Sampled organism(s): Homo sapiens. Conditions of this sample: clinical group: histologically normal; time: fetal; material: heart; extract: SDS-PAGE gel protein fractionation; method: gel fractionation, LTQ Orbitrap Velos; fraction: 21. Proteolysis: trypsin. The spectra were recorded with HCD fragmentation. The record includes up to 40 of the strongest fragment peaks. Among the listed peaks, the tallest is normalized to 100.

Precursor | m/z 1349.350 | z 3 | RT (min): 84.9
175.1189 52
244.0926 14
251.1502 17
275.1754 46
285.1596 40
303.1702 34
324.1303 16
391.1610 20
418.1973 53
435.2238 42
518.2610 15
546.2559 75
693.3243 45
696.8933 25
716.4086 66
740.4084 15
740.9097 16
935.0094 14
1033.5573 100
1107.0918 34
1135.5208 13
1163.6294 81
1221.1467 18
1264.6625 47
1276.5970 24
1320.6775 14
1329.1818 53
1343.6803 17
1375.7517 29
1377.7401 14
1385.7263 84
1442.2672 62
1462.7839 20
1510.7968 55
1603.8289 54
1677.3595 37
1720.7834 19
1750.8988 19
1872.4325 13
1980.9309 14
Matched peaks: y1 = 175.1189, internal-DQ = 244.0926, internal-HL = 251.1502, a2 = 275.1754, b2-H2O = 285.1596, b2 = 303.1702, internal-GEH = 324.1303, internal-FDQ = 391.1610, b3 = 418.1973, a4 = 518.2610, b4 = 546.2559, b5 = 693.3243, y11 2+ = 696.8933, y6 = 716.4086, y12 2+ = 740.4084, y12 2+ isotope = 740.9097, y18 2+ = 1033.5573, y19 2+ = 1107.0918, y20 2+ = 1163.6294, y21 2+ = 1221.1467, y22 2+ = 1264.6625, b10 = 1276.5970, y23-NH3 2+ = 1320.6775, y23 2+ = 1329.1818, parent-NH3 3+ = 1343.6803, y11-NH3 = 1375.7517, y24 2+ = 1385.7263, y25 2+ = 1442.2672, y12-NH3 = 1462.7839, y26 2+ = 1510.7968, y28 2+ = 1603.8289, y29 2+ = 1677.3595, b14 = 1720.7834, y30 2+ = 1750.8988, y32 2+ = 1872.4325, b16 = 1980.9309
Rank 1: [Acetyl]-LFDQFFGEHLLESDLFPTSTSLSPFYLRPPSFLR (confidence 99%)
Modifications: acetylation on the N-terminus; Chemical formula: C193H277N43O53; Calculated mass: 4045.0302 Da; Share of listed intensity explained: 94%; Cleavages seen: 18 of 33; Source protein: Alpha-crystallin B chain (CRYAB, P02511); Position in protein: 23-56; Organism: Homo sapiens; Observed mass: 4045.028 Da; Order taken from the database: L1-F2, G7-E8, P17-L22, P24-R28, P29-L33